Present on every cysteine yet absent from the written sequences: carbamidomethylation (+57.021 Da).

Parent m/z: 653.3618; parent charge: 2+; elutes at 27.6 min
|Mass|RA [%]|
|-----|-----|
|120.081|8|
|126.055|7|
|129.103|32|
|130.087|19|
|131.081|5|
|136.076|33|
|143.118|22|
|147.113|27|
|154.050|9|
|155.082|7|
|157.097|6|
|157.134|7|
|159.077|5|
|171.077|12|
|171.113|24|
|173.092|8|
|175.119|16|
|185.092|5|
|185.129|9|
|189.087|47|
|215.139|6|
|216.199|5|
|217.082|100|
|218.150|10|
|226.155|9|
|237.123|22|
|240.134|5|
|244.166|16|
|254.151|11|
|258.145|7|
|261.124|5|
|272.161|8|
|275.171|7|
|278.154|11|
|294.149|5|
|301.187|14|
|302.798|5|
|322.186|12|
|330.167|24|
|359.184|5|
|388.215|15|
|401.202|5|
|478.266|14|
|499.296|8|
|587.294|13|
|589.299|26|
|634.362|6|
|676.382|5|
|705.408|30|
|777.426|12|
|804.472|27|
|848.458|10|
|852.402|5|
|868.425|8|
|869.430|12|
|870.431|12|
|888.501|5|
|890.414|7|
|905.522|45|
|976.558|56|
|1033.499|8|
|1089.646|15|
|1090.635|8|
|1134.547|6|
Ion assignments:
ion	m/z
y_1 +K	147.113
y_2 +A	218.150
y_4 +PY	478.266
y_5 +R	634.362
y_6 +A	705.408
y_7 +V	804.472
y_8 +T	905.522
y_9 +A	976.558
y_10 +I	1089.646
b_2 +SE	217.082
b_3 +I	330.167
b_4 +A	401.202
y_1-H2O	129.103
y_1-NH3	130.087
y_8-NH3	888.501
a_2	189.087
int VA-CO	143.118
int AT-H2O	155.082
int IA-CO	157.134
int VA	171.113
int AT	173.092
int IA	185.129
int ATV-H2O	254.151
int PY	261.124
int ATV	272.161
Y immonium	136.076
Peptide call: SEIATVARPYAK
Confidence: high, 99%
Formula: C58H96N16O18; Calculated monoisotopic mass: 1304.7089 Da; Precursor mass error: +0.2 ppm; Cleavages seen: 9 of 11; Protein: ATP synthase subunit delta (atpH, B4F0E4); Position in protein: 2-13

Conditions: The study covers Candida albicans and Proteus mirabilis HI4320. Proteins were proteolysed with trypsin. MS/MS acquired on Q Exactive HF.